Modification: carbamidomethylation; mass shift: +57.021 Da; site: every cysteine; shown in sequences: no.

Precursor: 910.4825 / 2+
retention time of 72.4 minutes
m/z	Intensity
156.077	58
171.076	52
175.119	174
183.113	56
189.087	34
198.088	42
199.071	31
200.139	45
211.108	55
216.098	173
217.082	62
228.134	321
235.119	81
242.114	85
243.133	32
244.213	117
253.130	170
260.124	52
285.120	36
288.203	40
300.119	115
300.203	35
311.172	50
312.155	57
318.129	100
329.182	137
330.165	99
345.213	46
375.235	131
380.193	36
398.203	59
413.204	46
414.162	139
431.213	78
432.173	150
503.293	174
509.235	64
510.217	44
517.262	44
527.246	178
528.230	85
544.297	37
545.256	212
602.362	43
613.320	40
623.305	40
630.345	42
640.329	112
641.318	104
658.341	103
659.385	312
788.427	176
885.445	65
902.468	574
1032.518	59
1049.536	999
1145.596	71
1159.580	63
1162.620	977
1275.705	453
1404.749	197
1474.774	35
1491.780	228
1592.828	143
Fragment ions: 1049.536 y9; 1162.620 y10; 902.468 y8; 1275.705 y11; 228.134 b2; 659.385 y6; 1491.780 y13; 545.256 b5; 1404.749 y12; 527.246 b5-H2O; 788.427 y7; 175.119 y1; 503.293 y4; 216.098 int NT; 432.173 int NTSE; 1592.828 y14; 329.182 b3; 375.235 y3; 300.119 int TSE-H2O; 640.329 b6-H2O; 641.318 b6-NH3; 658.341 b6; 318.129 int TSE; 330.165 int SEI; 528.230 b5-NH3; 431.213 int TSEI; 1145.596 y10-NH3; 885.445 y8-NH3; 217.082 int SE; 398.203 b4-H2O; 312.155 b3-NH3; 211.108 b2-NH3; 171.076 int TS-H2O; 311.172 b3-H2O; 200.139 a2; 517.262 a5; 602.362 y5; 198.088 int NT-H2O; 630.345 a6; 288.203 y2; 189.087 int TS; 243.133 int EI; 199.071 int SE-H2O
ID: INTSEILFNEGVQSIR
Confidence: 0.99
Other possibilities: n/a
Monoisotopic mass: 1818.9476 Da; Error: +1.6 ppm; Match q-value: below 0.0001; Observed mass: 1818.950 Da

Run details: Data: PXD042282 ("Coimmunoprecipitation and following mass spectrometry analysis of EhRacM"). Material from Entamoeba histolytica HM-1:IMSS was analysed. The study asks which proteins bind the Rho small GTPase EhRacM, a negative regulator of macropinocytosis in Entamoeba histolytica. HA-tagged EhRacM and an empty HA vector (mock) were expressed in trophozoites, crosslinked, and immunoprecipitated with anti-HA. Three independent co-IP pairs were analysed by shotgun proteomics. The sample: strain: HM-1:IMSS; material: trophozoites; genotype: HA-EhRacM overexpression; treatment: DSP crosslinking; medium: BIS medium; extract: anti-HA co-immunoprecipitation eluate. The peptides result from digestion with trypsin. Analysis was carried out on Orbitrap Fusion Lumos.